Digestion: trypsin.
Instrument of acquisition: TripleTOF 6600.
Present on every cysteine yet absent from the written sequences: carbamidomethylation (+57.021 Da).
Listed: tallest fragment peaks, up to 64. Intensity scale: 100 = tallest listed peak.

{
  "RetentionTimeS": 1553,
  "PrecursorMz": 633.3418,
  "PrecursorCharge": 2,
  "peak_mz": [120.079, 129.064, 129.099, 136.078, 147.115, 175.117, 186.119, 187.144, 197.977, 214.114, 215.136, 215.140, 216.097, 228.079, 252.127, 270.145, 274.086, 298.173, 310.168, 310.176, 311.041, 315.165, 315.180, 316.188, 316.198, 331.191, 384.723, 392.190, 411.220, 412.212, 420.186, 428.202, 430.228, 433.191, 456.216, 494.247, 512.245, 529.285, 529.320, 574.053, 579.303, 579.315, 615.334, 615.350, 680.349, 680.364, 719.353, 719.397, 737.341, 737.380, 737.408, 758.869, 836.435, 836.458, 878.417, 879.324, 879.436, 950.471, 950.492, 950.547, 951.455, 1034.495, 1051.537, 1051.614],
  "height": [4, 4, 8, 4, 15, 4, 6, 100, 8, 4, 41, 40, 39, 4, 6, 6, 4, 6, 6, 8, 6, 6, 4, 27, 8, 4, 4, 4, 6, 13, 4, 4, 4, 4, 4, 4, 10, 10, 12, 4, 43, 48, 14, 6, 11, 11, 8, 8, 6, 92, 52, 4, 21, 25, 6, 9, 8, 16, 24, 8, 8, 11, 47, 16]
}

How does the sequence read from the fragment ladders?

Given a precursor m/z of 633.3418 and a charge of 2+, the neutral mass equals 1264.669 Da.

y series, read from the C-terminus, beginning at water plus a proton (19.018):
y1 147.115: +128.097 = K
y2 310.176: +163.061 = Y
y3 411.220: +101.044 = T
y5 579.315: +168.095 = maybe A + P; order not shown
y6 680.364: +101.049 = T
y7 737.380: +57.016 = G
y8 836.458: +99.078 = V
y9 950.492: +114.034 = N
y10 1051.537: +101.045 = T
Whole peptide (MH+) minus the last y ion: 214.14 = maybe L/I + T; order not shown

Reading the b ions from the N-terminus, with a proton (1.007) as the start:
b2 215.140: +214.133 = maybe L/I + T; order not shown
b3 316.188: +101.048 = T
b4 430.228: +114.040 = N
b5 529.285: +99.057 = V

Together the steps give {214.133}TNVGT{168.095}TYK, with each open stretch written as its mass.

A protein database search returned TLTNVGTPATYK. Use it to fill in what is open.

The gap of 214.133 is TL, calculated 214.132.
The gap of 168.095 is PA, calculated 168.090.
The peptide's calculated mass is 1264.666 Da.

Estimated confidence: 0.99
Peak identities:
187.144,a(2)+
737.380,y(7)+
579.315,y(5)+
1051.537,y(10)+
215.140,b(2)+
216.097,TN internal
316.188,b(3)+
836.458,y(8)+
950.492,y(9)+
147.115,y(1)+
412.212,b(4)-H2O+
1034.495,y(10)-NH3+
680.364,y(6)+
529.285,b(5)+
129.099,y(1)-H2O+
310.176,y(2)+
719.353,y(7)-H2O+
270.145,TPA internal
298.173,b(3)-H2O+
315.165,TNV internal
411.220,y(3)+
136.078,imm. Y
430.228,b(4)+